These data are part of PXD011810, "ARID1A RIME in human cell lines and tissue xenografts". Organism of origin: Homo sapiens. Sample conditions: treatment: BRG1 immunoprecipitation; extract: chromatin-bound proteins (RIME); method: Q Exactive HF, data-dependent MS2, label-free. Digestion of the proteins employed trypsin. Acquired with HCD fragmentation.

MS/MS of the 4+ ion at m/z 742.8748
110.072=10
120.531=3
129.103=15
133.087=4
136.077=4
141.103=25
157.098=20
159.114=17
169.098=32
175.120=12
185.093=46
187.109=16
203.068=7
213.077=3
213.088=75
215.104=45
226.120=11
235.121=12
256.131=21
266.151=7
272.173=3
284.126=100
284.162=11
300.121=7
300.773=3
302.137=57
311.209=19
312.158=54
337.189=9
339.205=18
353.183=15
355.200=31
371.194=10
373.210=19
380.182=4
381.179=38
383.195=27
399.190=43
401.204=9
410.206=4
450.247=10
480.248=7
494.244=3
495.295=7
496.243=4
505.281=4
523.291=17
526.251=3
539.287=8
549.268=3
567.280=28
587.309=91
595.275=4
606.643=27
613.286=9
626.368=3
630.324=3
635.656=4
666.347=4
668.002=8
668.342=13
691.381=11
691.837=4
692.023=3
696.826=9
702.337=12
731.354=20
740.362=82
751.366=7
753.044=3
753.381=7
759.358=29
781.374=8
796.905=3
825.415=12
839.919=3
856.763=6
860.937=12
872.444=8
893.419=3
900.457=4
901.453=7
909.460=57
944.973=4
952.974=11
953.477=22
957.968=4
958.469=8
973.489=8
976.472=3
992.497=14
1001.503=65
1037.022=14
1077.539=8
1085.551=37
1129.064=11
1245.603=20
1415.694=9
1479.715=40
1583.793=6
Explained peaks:
175.120	y1 +R
450.247	y3 +FQ
587.309	y4 +H
702.337	y5 +N(deam)
759.358	y6 +G
380.182	y6^2
872.444	y7 +I
973.489	y8 +T
1245.603	y11 +GSQ
691.837	y12^2 +H
1479.715	y13 +P
740.362	y13^2
796.905	y14^2 +I
825.415	y15^2 +G
860.937	y16^2 +A
909.460	y17^2 +P
606.643	y17^3
952.974	y18^2 +S
635.656	y18^3
1001.503	y19^2 +P
668.002	y19^3
1037.022	y20^2 +A
1085.551	y21^2 +P
1129.064	y22^2 +S
753.044	y22^3
856.763	y25^3 +PDV
215.104	b2 +VD
302.137	b3 +S
401.204	b4 +V
613.286	b6 +PD
731.354	y13-H2O^2
900.457	y17-H2O^2
992.497	y19-H2O^2
284.126	b3-H2O
383.195	b4-H2O
480.248	b5-H2O
595.275	b6-H2O
781.374	b8-H2O
187.109	a2
373.210	a4
141.103	internal PA-CO
157.098	internal SP-CO
169.098	internal PA
185.093	internal SP
203.068	internal DS
213.088	internal PD
226.120	internal PAG
235.121	internal PH
256.131	internal SPA
266.151	internal PAP
284.162	internal SVP
312.158	internal VPD
339.205	internal PAGI
353.183	internal SPAP
355.200	internal VSPA
399.190	internal DSVP
410.206	internal PSPAG
496.243	internal PDVSP
523.291	internal PSPAGI
567.280	internal PDVSPA
110.072	Imm-H
668.342	y19^3 13C
753.381	y22^3 13C
953.477	y18^2 13C
First choice: VDSVPDVSPAPSPAGIPHGSQTIGN(deam)HFQR
ID confidence: 0.99
Formula: C129H198N38O43
Calculated mass: 2967.4475 Da
Mass error: +7.6 ppm
From protein: AT-rich interactive domain-containing protein 2 (ARID2, Q68CP9)
Residues: 624-652
Precursor neutral mass: 2967.470 Da
Residues whose order the peaks leave open: V1-D2, P5-D6, G19-Q21, F27-Q28